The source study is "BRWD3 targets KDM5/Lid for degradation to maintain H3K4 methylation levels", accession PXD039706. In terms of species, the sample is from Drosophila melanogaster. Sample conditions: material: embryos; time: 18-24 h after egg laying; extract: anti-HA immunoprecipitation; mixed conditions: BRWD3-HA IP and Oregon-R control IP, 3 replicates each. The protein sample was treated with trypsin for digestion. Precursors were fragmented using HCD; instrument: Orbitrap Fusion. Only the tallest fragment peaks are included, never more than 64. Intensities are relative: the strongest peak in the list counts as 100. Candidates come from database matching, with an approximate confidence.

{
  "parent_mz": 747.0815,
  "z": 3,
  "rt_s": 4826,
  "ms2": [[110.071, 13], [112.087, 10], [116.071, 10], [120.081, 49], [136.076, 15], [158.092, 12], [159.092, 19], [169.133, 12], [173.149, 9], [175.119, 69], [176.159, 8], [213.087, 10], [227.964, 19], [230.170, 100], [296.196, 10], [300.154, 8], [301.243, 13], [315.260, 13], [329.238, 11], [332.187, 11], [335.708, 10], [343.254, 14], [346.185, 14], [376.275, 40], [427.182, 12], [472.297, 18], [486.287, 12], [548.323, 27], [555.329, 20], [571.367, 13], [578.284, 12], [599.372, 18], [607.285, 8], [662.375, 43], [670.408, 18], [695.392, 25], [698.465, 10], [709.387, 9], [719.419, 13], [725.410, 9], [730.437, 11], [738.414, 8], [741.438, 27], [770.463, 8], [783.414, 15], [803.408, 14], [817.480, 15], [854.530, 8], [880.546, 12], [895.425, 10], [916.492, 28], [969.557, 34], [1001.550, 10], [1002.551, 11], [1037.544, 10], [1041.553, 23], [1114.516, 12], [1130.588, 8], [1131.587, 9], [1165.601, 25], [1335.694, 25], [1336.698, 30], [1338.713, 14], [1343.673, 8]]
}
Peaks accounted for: 175.12 y1 +R | 607.29 y5 | 803.41 y7 +PV | 916.49 y8 +I | 1130.59 y10 +VD | 343.25 b1 +(tmt)-L | 472.30 b2 +E | 571.37 b3 +V | 555.33 b8++ | 662.38 b10++ +VD | 158.09 y1-NH3 | 880.55 b6-NH3 | 315.26 a1 | 296.20 int. PVV | 427.18 int. PDVD | 112.09 imm. R-NH3 | 230.17 whole tag | 1131.59 y10 iso1
Top hit: (tmt)-LEVLGRPDVDIPVVMSDR
ID confidence: 0.90
PTMs: a TMT 6/10/11-plex tag on the N-terminus | Molecular formula: C95[13C]4H168N25[15N]O30S | Monoisotopic mass: 2238.2245 Da | Intensity explained: 36% | Bonds covered: 8 of 17 | Source protein: RE59232p (CG7477, Q9VEG8) | Protein positions: 8-25 | Species: Drosophila melanogaster | Observed mass: 2238.223 Da